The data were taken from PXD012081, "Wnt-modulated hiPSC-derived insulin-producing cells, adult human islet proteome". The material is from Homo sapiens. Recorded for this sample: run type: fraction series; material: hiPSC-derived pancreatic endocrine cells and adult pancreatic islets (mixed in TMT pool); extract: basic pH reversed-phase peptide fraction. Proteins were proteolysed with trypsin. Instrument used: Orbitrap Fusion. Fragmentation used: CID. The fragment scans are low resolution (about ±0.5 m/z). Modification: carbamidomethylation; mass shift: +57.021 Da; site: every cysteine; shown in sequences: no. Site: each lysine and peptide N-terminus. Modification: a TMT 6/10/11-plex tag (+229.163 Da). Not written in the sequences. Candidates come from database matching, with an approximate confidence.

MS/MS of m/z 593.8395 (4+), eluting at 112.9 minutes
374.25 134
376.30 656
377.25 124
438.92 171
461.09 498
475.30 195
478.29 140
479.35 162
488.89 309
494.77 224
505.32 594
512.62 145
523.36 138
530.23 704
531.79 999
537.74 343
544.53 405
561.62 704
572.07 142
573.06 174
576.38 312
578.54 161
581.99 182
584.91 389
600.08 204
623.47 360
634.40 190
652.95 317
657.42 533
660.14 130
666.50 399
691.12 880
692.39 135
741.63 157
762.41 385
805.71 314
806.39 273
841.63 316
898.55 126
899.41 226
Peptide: GIAYIEFKTEADAEK, 99%
Precursor mass error: +1.9 ppm
Explained intensity: 34%
Bonds covered: 10 of 14
Protein match: Nucleolin (NCL, P19338)
Protein positions: 430-444
Measured neutral mass: 2371.329 Da
Residues whose order the peaks leave open: G1-Y4, I5-E6
Ion assignments:
374.25 134 none
376.30 656 y1
377.25 124 y1 M+1
438.92 171 b6^2+
461.09 498 none
475.30 195 none
478.29 140 none
479.35 162 none
488.89 309 none
494.77 224 none
505.32 594 y2
512.62 145 b7^2+
523.36 138 none
530.23 704 none
531.79 999 none
537.74 343 none
544.53 405 none
561.62 704 none
572.07 142 none
573.06 174 none
576.38 312 y3
578.54 161 none
581.99 182 none
584.91 389 none
600.08 204 none
623.47 360 none
634.40 190 b4
652.95 317 none
657.42 533 none
660.14 130 none
666.50 399 none
691.12 880 b8^2+
692.39 135 none
741.63 157 b9^2+
762.41 385 y5
805.71 314 none
806.39 273 b10^2+
841.63 316 b11^2+
898.55 126 none
899.41 226 b12^2+